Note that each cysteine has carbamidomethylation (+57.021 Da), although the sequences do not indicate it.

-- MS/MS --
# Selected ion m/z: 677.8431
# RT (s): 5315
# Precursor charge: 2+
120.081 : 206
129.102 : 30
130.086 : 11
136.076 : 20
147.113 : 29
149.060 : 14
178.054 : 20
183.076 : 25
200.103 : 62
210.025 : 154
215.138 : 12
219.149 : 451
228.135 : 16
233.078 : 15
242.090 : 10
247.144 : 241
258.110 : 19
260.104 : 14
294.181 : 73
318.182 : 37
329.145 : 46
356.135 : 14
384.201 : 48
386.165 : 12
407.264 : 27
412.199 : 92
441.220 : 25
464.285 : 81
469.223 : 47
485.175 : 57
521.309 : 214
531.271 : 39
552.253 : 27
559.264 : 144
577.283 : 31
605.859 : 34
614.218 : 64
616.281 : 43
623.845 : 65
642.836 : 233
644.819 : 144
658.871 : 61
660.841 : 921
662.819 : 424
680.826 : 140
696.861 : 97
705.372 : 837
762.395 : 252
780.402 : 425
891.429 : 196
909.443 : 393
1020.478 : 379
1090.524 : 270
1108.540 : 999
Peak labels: 120.081 (F immonium), 129.102 (y1-H2O), 130.086 (y1-NH3), 147.113 (y1), 200.103 (internal-AQ), 219.149 (a2), 228.135 (internal-GGL), 247.144 (b2), 258.110 (internal-QE), 260.104 (internal-GW[Oxidation]), 294.181 (y2), 318.182 (b3), 329.145 (internal-AQE), 386.165 (internal-AQEG), 407.264 (y3), 464.285 (y4), 521.309 (y5), 780.402 (y7), 891.429 (y8-H2O), 909.443 (y8), 1020.478 (y9-NH3), 1090.524 (y10-H2O), 1108.540 (y10)
Likeliest peptide: FVAQEGW[Oxidation]GGLFK, probability 75%; else something else, probability 25%
Precursor neutral mass: 1353.672 Da

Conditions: The material is from Chlamydomonas reinhardtii. The sample: material: isolated lipid droplets; treatment: nitrogen starvation; genotype: wild type. The protease used was trypsin. The mass spectrometer was Q Exactive HF.